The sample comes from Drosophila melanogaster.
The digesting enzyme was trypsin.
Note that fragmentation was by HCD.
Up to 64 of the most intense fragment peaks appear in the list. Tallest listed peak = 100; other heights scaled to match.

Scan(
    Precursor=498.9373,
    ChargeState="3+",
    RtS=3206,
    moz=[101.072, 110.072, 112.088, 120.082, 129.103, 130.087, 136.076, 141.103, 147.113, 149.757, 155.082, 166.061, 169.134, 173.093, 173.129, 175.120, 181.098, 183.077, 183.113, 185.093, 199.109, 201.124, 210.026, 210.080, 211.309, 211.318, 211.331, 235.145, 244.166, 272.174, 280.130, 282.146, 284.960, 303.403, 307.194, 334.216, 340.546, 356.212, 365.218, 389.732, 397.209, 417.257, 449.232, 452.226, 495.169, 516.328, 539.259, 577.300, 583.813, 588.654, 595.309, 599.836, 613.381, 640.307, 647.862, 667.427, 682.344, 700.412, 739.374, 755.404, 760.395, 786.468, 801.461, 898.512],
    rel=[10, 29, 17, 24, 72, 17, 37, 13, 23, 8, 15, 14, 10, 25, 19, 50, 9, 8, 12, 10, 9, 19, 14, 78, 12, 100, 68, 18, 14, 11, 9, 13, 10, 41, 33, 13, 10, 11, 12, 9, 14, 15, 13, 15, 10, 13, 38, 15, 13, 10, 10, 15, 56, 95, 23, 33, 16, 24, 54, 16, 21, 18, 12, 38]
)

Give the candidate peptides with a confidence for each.
EAPPTTPTSPVNRK
Reliability: confident

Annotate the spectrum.
y_1 147.113 | y_3 417.257 | y_4 516.328 | y_5 613.381 | y_5^2 307.194 | y_6 700.412 | y_7 801.461 | y_8 898.512 | y_12^2 647.862 | y_1-H2O 129.103 | y_1-NH3 130.087 | b_2-H2O 183.077 | b_3-H2O 280.130 | a_2 173.093 | imm. R-NH3 112.088

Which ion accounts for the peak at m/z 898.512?
Peak at m/z 898.512, assigned y_8: the last 8 residues (PTSPVNRK), charge 1+.

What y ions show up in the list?
y1, y3, y4, y5, y6, y7, y8 and y12.

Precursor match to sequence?
By calculation the m/z is 498.9352, which means an error of +4.2 ppm.

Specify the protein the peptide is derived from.
Large ribosomal subunit protein bL19m (mRpL19, Q9VHN6), residues 42 to 55.